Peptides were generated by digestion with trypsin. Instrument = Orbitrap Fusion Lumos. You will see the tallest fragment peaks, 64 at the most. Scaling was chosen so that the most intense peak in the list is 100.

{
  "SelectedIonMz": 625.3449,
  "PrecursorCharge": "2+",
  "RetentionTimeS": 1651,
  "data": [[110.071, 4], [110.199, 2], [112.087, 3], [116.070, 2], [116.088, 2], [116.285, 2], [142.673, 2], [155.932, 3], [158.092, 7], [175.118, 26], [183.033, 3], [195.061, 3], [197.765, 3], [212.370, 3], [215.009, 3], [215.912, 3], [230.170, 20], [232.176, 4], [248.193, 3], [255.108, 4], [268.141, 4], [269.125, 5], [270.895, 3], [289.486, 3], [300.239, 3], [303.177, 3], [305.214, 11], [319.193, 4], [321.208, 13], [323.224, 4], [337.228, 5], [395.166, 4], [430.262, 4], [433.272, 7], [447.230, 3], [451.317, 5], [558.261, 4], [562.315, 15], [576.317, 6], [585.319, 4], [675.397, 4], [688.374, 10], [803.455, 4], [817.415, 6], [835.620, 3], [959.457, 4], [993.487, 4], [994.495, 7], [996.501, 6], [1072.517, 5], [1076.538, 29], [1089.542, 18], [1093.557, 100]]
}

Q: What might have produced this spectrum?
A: (+304.21)-QELQGSQR
Estimated probability: 99%

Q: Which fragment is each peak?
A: immonium R-NH3 = 112.09; y(1)-NH3 = 158.09; y(1) = 175.12; y(2) = 303.18; cleaved tag = 305.21; b(1) = 433.27; y(4) = 447.23; y(5)-NH3 = 558.26; b(2) = 562.32; b(3) = 675.40; y(6) = 688.37; b(4) = 803.46; y(7) = 817.42